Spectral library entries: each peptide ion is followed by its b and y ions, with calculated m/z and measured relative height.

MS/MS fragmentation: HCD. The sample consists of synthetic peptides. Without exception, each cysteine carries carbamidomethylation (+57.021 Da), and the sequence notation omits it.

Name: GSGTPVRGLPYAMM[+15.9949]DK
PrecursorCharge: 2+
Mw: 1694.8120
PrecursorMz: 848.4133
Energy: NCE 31
msms:
  147.113: 55  # y1
  262.140: 60  # y2
  409.175: 53  # y3
  499.251: 7  # b6
  540.216: 37  # y4
  578.809: 31  # b12^2
  611.253: 29  # y5
  644.329: 19  # b13^2
  655.352: 11  # b7
  697.352: 11  # y12^2
  775.361: 10  # b15^2
  825.458: 100  # b9
  871.369: 54  # y7
  1041.474: 8  # y9
  1085.574: 50  # b11
  1156.611: 96  # b12
  1287.651: 70  # b13
  1434.687: 9  # b14
  1549.714: 17  # b15

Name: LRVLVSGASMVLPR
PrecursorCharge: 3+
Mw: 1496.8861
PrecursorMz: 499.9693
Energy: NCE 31
msms:
  175.119: 16  # y1
  272.172: 26  # y2
  308.186: 3  # y5^2
  334.726: 2  # b6^2
  363.237: 6  # b7^2
  385.256: 55  # y3
  442.272: 4  # b9^2
  482.345: 14  # b4
  484.324: 100  # y4
  581.413: 22  # b5
  615.365: 38  # y5
  702.397: 44  # y6
  725.467: 39  # b7
  773.434: 5  # y7
  796.504: 32  # b8
  830.455: 7  # y8
  883.536: 25  # b9
  917.487: 8  # y9
  1014.576: 11  # b10

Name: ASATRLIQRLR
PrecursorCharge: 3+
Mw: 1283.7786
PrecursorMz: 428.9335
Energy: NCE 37
msms:
  159.076: 28  # b2
  175.119: 100  # y1
  222.656: 3  # y3^2
  244.135: 3  # b5^2
  286.685: 4  # y4^2
  288.203: 20  # y2
  343.227: 5  # y5^2
  399.769: 11  # y6^2
  444.304: 4  # y3
  487.262: 7  # b5
  499.299: 12  # b9^2
  528.343: 5  # y8^2
  555.841: 41  # b10^2
  563.862: 11  # y9^2
  572.363: 7  # y4
  600.346: 4  # b6
  607.378: 24  # y10^2
  685.447: 5  # y5

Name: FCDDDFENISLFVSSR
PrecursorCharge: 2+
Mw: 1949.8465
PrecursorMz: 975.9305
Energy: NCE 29
msms:
  175.119: 7  # y1
  262.151: 11  # y2
  308.106: 32  # b2
  349.183: 58  # y3
  423.133: 13  # b3
  448.251: 34  # y4
  538.160: 11  # b4
  595.320: 54  # y5
  653.187: 20  # b5
  708.404: 22  # y6
  795.436: 100  # y7
  800.256: 5  # b6
  908.520: 28  # y8
  929.298: 5  # b7
  1022.563: 50  # y9
  1043.341: 6  # b8
  1151.605: 42  # y10
  1156.425: 6  # b9
  1298.674: 23  # y11
  1413.701: 12  # y12
  1528.728: 9  # y13
  1643.755: 18  # y14

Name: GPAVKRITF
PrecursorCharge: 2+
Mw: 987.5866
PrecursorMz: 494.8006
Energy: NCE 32
msms:
  155.081: 61  # b2
  166.086: 28  # y1
  226.119: 59  # b3
  267.134: 19  # y2
  305.195: 7  # b6^2
  325.187: 9  # b4
  382.245: 12  # y6^2
  412.261: 13  # b8^2
  417.763: 9  # y7^2
  466.290: 46  # y8^2
  536.319: 24  # y4
  609.383: 6  # b6
  664.414: 98  # y5
  722.467: 6  # b7
  763.482: 80  # y6
  823.515: 4  # b8
  834.520: 100  # y7

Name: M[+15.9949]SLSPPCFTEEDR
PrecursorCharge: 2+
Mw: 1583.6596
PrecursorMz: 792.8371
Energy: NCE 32
msms:
  175.119: 12  # y1
  235.075: 49  # b2
  290.146: 7  # y2
  348.159: 35  # b3
  419.188: 5  # y3
  435.191: 14  # b4
  527.219: 17  # y8^2
  532.244: 1  # b5
  548.231: 3  # y4
  575.745: 98  # y9^2
  619.261: 2  # y10^2
  649.279: 7  # y5
  796.347: 8  # y6
  956.378: 7  # y7
  1053.431: 31  # y8
  1150.483: 100  # y9
  1237.515: 43  # y10
  1350.599: 8  # y11
  1437.631: 3  # y12

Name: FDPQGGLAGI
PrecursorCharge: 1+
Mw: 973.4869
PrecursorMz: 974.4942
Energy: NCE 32
msms:
  132.102: 4  # y1
  189.123: 5  # y2
  260.160: 13  # y3
  263.103: 5  # b2
  360.155: 4  # b3
  487.287: 9  # y6
  488.214: 7  # b4
  545.235: 15  # b5
  602.257: 33  # b6
  615.346: 4  # y7
  712.399: 100  # y8
  715.341: 57  # b7
  786.378: 44  # b8
  827.426: 2  # y9
  843.400: 11  # b9

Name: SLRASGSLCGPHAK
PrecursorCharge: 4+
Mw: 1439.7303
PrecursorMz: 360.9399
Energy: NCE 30
msms:
  147.113: 22  # y1
  179.116: 13  # b3^2
  201.123: 17  # b2
  218.150: 24  # y2
  226.634: 8  # y4^2
  255.145: 10  # y5^2
  258.150: 5  # b5^2
  335.160: 38  # y6^2
  355.209: 32  # y3
  357.224: 35  # b3
  391.703: 13  # y7^2
  428.262: 13  # b4
  435.219: 5  # y8^2
  452.262: 33  # y4
  463.729: 3  # y9^2
  509.283: 87  # y5
  515.294: 8  # b5
  572.315: 70  # b6
  659.347: 20  # b7
  669.314: 100  # y6
  782.398: 11  # y7

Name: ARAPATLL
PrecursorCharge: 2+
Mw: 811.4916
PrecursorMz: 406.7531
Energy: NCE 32
msms:
  132.102: 61  # y1
  228.146: 6  # b2
  245.186: 12  # y2
  284.664: 3  # b6^2
  299.183: 10  # b3
  396.235: 1  # b4
  467.272: 26  # b5
  568.320: 100  # b6
  681.404: 31  # b7

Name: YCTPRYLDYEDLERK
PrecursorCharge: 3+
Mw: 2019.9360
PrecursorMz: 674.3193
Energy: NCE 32
msms:
  147.113: 6  # y1
  273.174: 5  # y4^2
  303.214: 11  # y2
  324.101: 31  # b2
  330.687: 6  # y5^2
  395.209: 7  # y6^2
  421.187: 3  # b6^2
  425.149: 4  # b3
  432.257: 15  # y3
  476.740: 15  # y7^2
  534.254: 3  # y8^2
  535.242: 5  # b8^2
  545.341: 24  # y4
  660.367: 39  # y5
  750.378: 3  # y11^2
  789.410: 22  # y6
  798.904: 63  # y12^2
  849.428: 100  # y13^2
  929.444: 63  # y14^2
  937.923: 2  # b14^2
  952.473: 20  # y7
  954.450: 6  # b7
  1067.500: 12  # y8
  1069.477: 26  # b8
  1232.541: 3  # b9
  1343.648: 2  # y10
  1476.610: 2  # b11

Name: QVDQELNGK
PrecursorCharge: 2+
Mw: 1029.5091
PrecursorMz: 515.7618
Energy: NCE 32
msms:
  147.113: 22  # y1
  204.134: 82  # y2
  228.134: 18  # b2
  318.177: 78  # y3
  343.161: 26  # b3
  344.685: 4  # y6^2
  402.198: 5  # y7^2
  560.304: 63  # y5
  600.262: 4  # b5
  688.362: 31  # y6
  803.389: 100  # y7
  884.411: 5  # b8
  902.458: 18  # y8